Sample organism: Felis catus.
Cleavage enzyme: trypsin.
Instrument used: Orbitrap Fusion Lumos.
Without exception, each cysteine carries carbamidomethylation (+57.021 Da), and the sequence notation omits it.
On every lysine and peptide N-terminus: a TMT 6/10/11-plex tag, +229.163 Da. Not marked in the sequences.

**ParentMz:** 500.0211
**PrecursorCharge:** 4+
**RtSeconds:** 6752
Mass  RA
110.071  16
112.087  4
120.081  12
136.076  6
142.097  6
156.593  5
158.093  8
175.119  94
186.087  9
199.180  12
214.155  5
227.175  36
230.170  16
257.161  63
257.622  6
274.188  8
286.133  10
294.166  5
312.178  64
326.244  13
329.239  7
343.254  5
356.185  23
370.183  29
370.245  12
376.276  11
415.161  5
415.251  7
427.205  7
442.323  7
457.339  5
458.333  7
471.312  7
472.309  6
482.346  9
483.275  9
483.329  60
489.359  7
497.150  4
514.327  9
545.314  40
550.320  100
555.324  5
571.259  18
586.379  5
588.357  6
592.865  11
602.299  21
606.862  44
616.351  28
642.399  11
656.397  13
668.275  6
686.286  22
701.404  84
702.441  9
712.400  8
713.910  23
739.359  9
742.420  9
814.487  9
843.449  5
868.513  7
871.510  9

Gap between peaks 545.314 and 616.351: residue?
The observed gap, 71.037, agrees with the residue mass of alanine (A), 71.037.

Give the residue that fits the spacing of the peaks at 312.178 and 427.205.
Subtraction gives 115.027, which matches the residue mass of aspartate (D) (115.027).

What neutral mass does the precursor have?
1996.055 Da, obtained as 4 × (m/z − 1.00728).

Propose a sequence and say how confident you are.
LSDAVLRDLVDGSDHR
Confidence: near certain, 99%

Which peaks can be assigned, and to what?
110.071 [imm H]; 112.087 [imm R-NH3]; 156.593 [y2²⁺]; 158.093 [y1-NH3]; 175.119 [y1]; 230.170 [intact tag]; 257.622 [y4²⁺]; 286.133 [y5²⁺]; 294.166 [y2-H2O]; 312.178 [y2]; 343.254 [b1]; 427.205 [y3]; 545.314 [b3]; 550.320 [b8²⁺]; 571.259 [y5]; 588.357 [a4]; 606.862 [b9²⁺]; 616.351 [b4]; 656.397 [b10²⁺]; 668.275 [y6-H2O]; 686.286 [y6]; 713.910 [b11²⁺]; 742.420 [b12²⁺]; 843.449 [b14²⁺]

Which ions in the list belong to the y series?
y1, y2, y3, y4, y5 and y6.

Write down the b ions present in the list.
b1, b3, b4, b8, b9, b10, b11, b12 and b14.